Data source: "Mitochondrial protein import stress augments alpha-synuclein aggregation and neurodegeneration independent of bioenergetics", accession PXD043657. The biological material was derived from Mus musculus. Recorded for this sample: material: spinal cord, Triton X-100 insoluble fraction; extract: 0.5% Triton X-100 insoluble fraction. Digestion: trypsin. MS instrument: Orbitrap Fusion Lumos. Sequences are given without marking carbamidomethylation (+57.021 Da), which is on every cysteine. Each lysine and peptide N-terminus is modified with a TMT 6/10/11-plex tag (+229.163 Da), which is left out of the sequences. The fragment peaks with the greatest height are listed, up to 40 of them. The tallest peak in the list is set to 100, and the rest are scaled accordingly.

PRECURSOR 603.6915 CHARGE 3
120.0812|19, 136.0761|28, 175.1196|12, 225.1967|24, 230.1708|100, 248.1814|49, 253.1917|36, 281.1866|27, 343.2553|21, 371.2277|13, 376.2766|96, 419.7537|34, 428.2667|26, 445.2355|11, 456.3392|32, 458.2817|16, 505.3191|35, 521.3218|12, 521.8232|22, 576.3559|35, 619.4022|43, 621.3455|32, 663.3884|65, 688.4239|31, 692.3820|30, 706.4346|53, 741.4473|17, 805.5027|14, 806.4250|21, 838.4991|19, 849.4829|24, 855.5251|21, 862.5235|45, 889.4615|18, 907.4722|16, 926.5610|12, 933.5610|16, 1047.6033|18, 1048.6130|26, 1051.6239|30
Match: LLYSVGANVSAEK
Confidence: confident, 99%
Modifications: only the fixed ones | Formula: C76[13C]8H139N17[15N]2O24 | Calculated mass: 1808.0449 Da | Error: +4.3 ppm | Matched intensity: 53% | Organism: Mus musculus | Measured neutral mass: 1808.053 Da | Stretches of unproven order: none
Assignments:
120.0812|19 none, 136.0761|28 imm(Y), 175.1196|12 none, 225.1967|24 none, 230.1708|100 intact tag, 248.1814|49 none, 253.1917|36 none, 281.1866|27 none, 343.2553|21 b1, 371.2277|13 none, 376.2766|96 y1, 419.7537|34 none, 428.2667|26 none, 445.2355|11 none, 456.3392|32 b2, 458.2817|16 none, 505.3191|35 y2, 521.3218|12 none, 521.8232|22 none, 576.3559|35 y3, 619.4022|43 b3, 621.3455|32 none, 663.3884|65 y4, 688.4239|31 b4-H2O, 692.3820|30 none, 706.4346|53 b4, 741.4473|17 none, 805.5027|14 b5, 806.4250|21 none, 838.4991|19 none, 849.4829|24 none, 855.5251|21 none, 862.5235|45 b6, 889.4615|18 none, 907.4722|16 none, 926.5610|12 none, 933.5610|16 b7, 1047.6033|18 b8, 1048.6130|26 none, 1051.6239|30 none